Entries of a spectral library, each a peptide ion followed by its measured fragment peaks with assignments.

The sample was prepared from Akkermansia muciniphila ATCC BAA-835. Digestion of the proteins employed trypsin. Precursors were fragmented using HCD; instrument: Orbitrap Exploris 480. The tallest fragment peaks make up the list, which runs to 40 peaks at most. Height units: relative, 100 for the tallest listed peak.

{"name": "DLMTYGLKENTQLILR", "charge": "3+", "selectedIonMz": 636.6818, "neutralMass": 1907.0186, "ions": {"129.102": 100, "201.123": [55, "a2"], "718.392": 33, "774.942": [27, "y13^2"], "229.118": [27, "b2"], "840.462": [22, "y14^2"], "986.563": [21, "y8"], "724.418": [21, "y12^2"], "539.296": 19, "600.328": 18, "136.076": [18, "Imm-Y"], "642.886": [15, "y11^2"], "104.053": [14, "Imm-M"], "539.047": 14, "643.355": 13, "175.119": [13, "y1"], "857.523": [13, "y7"], "189.106": 13, "831.439": 12, "557.832": [12, "y9^2"], "510.628": 11, "1114.658": [11, "y9"], "731.399": 10, "157.097": 10, "837.099": 9, "402.234": 9, "643.675": 9, "750.385": 9, "120.081": 9, "514.379": 9, "642.434": [8, "y5"], "611.365": 8, "602.363": 8, "249.159": 7, "110.071": 7, "401.288": [7, "y3"], "686.038": 7, "891.479": 7, "1115.648": 7, "766.912": 7}}
Match confidence: very high

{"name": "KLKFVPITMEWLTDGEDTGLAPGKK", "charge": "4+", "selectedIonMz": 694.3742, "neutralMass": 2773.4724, "ions": {"429.282": [100, "y4"], "129.102": [93, "y1-H2O"], "221.128": 86, "249.124": 59, "644.822": [52, "y13^2"], "794.405": [50, "y15^2"], "159.092": [44, "Imm-W"], "701.365": [41, "y14^2"], "859.436": [39, "y16^2 M+1"], "183.149": 39, "616.421": [36, "b5"], "1288.641": [35, "y13"], "670.430": [35, "y7"], "1187.625": 35, "500.320": [34, "y5"], "120.081": [32, "Imm-F"], "399.784": 31, "772.377": 31, "858.928": [30, "y16^2"], "1072.569": [29, "y11"], "974.971": [28, "y18^2"], "772.061": 27, "1157.584": 27, "771.472": [27, "y8"], "357.238": [26, "b6^2"], "185.165": 26, "772.722": 24, "594.325": 24, "826.985": 23, "971.482": 23, "886.499": [23, "y9"], "830.434": 21, "169.134": 21, "991.533": 21, "685.857": 20, "842.790": 20, "809.751": 20, "272.176": 19, "556.282": 19, "348.192": 19}}
Match confidence: very high

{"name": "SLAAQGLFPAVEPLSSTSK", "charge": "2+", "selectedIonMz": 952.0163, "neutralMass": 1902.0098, "ions": {"1115.594": [100, "y11"], "719.393": [42, "y7"], "1262.663": [37, "y12"], "272.160": [20, "b3"], "905.484": 19, "1432.770": [16, "y14"], "510.266": [15, "b6-H2O"], "157.133": [14, "int(LA-CO)"], "848.435": [13, "y8"], "201.123": [12, "b2"], "623.349": [9, "b7-H2O"], "110.071": 9, "343.201": [8, "b4"], "528.276": [7, "b6"], "120.081": [7, "Imm-F"], "173.128": [7, "a2"], "185.128": [7, "int(LA)"], "641.362": [7, "b7"], "1042.548": 7, "509.253": [6, "y5"], "129.102": [6, "y1-H2O"], "299.172": [6, "int(QGL)"], "1170.904": 6, "1375.748": [6, "y13"], "947.507": [6, "y9"], "770.420": [5, "b8-H2O"], "511.259": 5, "1208.596": 5, "271.141": [5, "int(AAQ)"], "453.245": [5, "b5-H2O"], "1056.854": 5, "1171.240": 5, "613.370": [5, "a7"], "1097.576": [5, "y11-H2O"], "1170.572": 5, "325.187": [5, "b4-H2O"], "1132.562": 4, "788.434": [4, "b8"], "830.430": [4, "y8-H2O"], "1019.521": 4}}
Match confidence: very high

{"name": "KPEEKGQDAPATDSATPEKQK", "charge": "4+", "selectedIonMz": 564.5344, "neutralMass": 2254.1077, "ions": {"629.362": [100, "y5"], "315.184": [33, "y5^2"], "129.102": [31, "y1-H2O"], "684.324": [30, "b13^2"], "718.837": [28, "b14-H2O^2"], "730.410": [26, "y6"], "576.288": [26, "b11^2"], "560.281": [22, "p-NH3^4"], "727.840": [22, "b14^2"], "636.826": [18, "y12^2"], "492.243": [16, "b9^2"], "983.484": [14, "b9"], "385.171": [14, "int(PATD)"], "500.303": 14, "709.684": [14, "y20^3"], "560.034": [14, "p-H2O^4"], "626.810": [13, "b12^2"], "560.528": [13, "p-NH3^4 M+1"], "763.361": [13, "b15^2"], "617.807": [13, "b12-H2O^2"], "365.708": [12, "y6^2"], "483.257": [11, "int(PEKQ)"], "547.254": 11, "403.266": [11, "y3"], "754.356": [11, "b15-H2O^2"], "355.199": [10, "b3"], "555.824": 10, "801.448": [9, "y7"], "484.241": [9, "b4"], "704.006": 9, "175.118": 8, "473.556": 8, "710.335": 8, "855.386": 8, "888.476": [8, "y8"], "169.097": [8, "b3-H2O^2"], "612.336": [8, "b5"], "532.313": [7, "y4"], "675.323": [7, "b13-H2O^2"], "147.113": [7, "y1"]}}
Match confidence: very high

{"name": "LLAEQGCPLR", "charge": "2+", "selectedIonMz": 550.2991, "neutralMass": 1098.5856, "ions": {"873.418": [100, "y8"], "199.180": [53, "a2"], "545.286": [39, "y5"], "673.344": [38, "y6"], "802.387": [37, "y7"], "227.175": [34, "b2"], "485.787": 18, "385.255": [11, "y3"], "986.509": [10, "y9"], "559.357": 10, "298.212": [9, "b3"], "201.087": [9, "int(AE)"], "816.492": 8, "446.272": 8, "658.440": 7, "175.118": [7, "y1"], "476.783": 7, "129.102": 6, "173.092": [6, "int(AE-CO)"], "656.322": [6, "y6-NH3"], "856.391": [5, "y8-NH3"], "488.265": [5, "y4"], "155.081": 5, "759.475": 5, "784.367": 4, "185.128": [4, "int(LA)"], "368.232": [4, "y3-NH3"], "186.123": 4, "885.416": 4, "328.171": 3, "337.176": [3, "y6^2"], "101.071": [3, "Imm-Q"], "136.075": 3, "212.103": 3, "329.144": [3, "int(AEQ)"], "104.053": 3, "157.133": [3, "int(LA-CO)"], "659.429": 3, "427.256": [3, "b4"], "514.299": 3}}
Match confidence: very high